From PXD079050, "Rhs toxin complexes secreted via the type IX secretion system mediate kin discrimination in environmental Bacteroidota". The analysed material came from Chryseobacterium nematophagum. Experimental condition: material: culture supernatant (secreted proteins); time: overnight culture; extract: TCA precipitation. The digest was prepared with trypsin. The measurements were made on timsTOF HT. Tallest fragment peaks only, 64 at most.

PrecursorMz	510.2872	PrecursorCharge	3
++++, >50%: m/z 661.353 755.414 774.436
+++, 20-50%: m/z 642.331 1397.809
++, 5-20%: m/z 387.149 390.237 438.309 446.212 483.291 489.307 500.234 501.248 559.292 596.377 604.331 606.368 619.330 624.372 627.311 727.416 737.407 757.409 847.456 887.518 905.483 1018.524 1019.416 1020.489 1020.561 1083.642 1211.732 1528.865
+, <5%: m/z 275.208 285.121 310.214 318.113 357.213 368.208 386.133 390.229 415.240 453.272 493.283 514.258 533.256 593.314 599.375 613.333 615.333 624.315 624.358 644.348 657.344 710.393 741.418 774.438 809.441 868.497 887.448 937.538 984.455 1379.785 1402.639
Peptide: MGEKPVLLGDVDKK
Confidence: very high, 99%
Alternatives: -
Modified residues: none | Molecular formula: C67H117N17O21S | Precursor error: +4.4 ppm | Bonds covered: 10 of 13 | Neutral mass: 1527.840 Da | Order not shown by the fragments: G2-E3, P5-V6
Ions assigned: y6 = 661.35; b7 = 755.41; y7 = 774.44; b6 = 642.33; y13 = 1397.81; a7 = 727.42; y10 = 1083.64; y4 = 489.31; y5 = 604.33; y8 = 887.52; y11 = 1211.73; y3 = 390.24; b7-H2O = 737.41; b4 = 446.21; internal KPVL = 438.31; y11++ = 606.37; y7-NH3 = 757.41; internal GDVD = 387.15; y13-H2O = 1379.79; b6-H2O = 624.32; y2 = 275.21; b8 = 868.50; b3 = 318.11; internal PVL = 310.21